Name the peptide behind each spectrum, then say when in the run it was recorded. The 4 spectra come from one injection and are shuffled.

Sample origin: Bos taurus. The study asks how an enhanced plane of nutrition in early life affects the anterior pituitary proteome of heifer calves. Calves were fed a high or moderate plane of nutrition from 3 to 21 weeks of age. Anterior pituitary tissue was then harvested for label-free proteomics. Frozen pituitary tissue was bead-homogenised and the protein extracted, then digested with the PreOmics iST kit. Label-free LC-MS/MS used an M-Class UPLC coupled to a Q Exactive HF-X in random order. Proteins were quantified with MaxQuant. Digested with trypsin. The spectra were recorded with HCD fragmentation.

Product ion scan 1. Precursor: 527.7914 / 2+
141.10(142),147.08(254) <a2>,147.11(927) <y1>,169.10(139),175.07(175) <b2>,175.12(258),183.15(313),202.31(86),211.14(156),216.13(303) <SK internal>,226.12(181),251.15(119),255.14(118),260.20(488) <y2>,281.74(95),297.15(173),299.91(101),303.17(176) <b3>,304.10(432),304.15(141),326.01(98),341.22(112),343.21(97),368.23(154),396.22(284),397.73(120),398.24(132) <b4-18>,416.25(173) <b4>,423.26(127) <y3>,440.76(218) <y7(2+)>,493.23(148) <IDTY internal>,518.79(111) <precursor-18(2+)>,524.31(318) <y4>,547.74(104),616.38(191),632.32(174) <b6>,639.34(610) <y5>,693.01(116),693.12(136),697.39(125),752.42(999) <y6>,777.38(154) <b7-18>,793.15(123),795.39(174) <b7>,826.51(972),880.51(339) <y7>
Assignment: SSKIDTYLK (prob. 99%)
RT (min): 30.3

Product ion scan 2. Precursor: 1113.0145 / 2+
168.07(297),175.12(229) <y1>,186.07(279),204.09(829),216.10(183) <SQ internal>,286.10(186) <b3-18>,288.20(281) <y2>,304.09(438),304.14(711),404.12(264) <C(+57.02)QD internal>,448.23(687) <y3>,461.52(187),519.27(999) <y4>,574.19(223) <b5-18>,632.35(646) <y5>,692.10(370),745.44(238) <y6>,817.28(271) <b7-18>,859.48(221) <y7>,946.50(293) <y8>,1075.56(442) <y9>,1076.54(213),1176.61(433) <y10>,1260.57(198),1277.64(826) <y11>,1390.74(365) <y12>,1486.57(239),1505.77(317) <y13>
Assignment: ESSQC(+57.02)QDLTTESNLLAC(+57.02)IR (prob. 99%)
RT (min): 69.5

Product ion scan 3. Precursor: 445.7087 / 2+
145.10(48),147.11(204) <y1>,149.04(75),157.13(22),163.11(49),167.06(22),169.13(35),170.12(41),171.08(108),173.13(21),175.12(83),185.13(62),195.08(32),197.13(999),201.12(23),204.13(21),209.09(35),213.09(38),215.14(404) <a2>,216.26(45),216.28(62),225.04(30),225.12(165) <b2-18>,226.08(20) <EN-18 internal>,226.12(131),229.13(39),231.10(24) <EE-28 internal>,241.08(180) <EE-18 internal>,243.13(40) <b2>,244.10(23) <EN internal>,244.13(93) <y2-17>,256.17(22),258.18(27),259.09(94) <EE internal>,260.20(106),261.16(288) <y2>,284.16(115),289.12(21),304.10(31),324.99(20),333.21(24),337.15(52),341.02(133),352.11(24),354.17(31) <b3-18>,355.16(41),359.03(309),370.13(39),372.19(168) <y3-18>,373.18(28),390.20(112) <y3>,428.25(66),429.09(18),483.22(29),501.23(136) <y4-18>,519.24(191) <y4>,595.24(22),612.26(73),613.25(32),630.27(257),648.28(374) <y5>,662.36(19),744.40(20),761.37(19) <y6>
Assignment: EIEEENK (prob. 99%)
RT (min): 20.7

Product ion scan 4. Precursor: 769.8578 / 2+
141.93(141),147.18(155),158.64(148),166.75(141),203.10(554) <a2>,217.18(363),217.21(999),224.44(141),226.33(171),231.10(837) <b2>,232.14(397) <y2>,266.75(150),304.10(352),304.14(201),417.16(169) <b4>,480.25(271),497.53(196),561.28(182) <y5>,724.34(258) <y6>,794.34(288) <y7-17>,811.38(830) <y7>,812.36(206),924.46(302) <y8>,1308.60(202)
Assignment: TEEGPTLSYGR(+0.98)DGR (prob. 90%)
RT (min): 27.8